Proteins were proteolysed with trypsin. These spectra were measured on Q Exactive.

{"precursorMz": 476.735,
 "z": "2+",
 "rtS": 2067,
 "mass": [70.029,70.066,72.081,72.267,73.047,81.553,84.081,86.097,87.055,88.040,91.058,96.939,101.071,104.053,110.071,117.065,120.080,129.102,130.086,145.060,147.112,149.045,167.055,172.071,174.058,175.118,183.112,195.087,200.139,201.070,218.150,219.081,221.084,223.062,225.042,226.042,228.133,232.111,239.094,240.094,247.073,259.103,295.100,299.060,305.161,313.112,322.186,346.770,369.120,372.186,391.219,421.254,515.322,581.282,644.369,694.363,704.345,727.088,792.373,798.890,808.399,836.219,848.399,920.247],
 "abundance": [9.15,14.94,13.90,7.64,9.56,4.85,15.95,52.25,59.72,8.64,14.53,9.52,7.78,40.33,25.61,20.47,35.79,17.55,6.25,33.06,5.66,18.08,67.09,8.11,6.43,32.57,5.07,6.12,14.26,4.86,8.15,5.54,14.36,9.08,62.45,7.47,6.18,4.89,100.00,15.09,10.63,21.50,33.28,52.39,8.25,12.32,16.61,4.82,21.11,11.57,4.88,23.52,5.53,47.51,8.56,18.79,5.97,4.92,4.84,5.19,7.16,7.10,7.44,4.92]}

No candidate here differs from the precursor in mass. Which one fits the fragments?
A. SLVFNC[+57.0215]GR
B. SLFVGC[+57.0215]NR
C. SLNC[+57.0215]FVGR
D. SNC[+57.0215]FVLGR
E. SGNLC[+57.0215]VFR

Choice E (SGNLC[+57.0215]VFR).

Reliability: 99%
Annotation:
175.12 → y1
322.19 → y2
421.25 → y3
581.28 → y4
694.36 → y5
145.06 → b2
259.10 → b3
372.19 → b4
305.16 → y2-NH3
848.40 → y7-NH3
117.07 → a2
72.08 → V immonium
86.10 → L/I immonium
87.06 → N immonium
120.08 → F immonium